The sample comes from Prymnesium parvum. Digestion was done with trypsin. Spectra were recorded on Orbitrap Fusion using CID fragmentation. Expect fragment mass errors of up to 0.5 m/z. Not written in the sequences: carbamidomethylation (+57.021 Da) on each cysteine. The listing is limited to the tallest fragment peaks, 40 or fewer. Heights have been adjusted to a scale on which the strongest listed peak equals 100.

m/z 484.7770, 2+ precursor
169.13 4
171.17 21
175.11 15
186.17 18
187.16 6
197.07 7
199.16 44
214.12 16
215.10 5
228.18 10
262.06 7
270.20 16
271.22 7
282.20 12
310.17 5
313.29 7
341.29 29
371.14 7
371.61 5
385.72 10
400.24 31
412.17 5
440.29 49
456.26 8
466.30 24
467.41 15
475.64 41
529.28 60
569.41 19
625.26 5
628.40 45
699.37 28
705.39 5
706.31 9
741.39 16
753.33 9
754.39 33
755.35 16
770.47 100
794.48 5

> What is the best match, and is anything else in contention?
{"VVAAVEPQR": "confident"}

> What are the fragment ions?
  171.17 a2
  175.11 y1
  199.16 b2
  270.20 b3
  313.29 a4
  341.29 b4
  385.72 y7²⁺
  400.24 y3
  440.29 b5
  475.64 p-H2O²⁺
  529.28 y4
  569.41 b6
  628.40 y5
  699.37 y6
  753.33 y7-NH3
  770.47 y7
  794.48 b8

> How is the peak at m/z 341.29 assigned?
Peak m/z 341.29 -> b4: the first 4 residues (VVAA), charge 1+.

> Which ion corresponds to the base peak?
m/z 770.47 corresponds to y7, i.e. the last 7 residues (AAVEPQR), charge 1+.

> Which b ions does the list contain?
b2, b3, b4, b5, b6 and b8.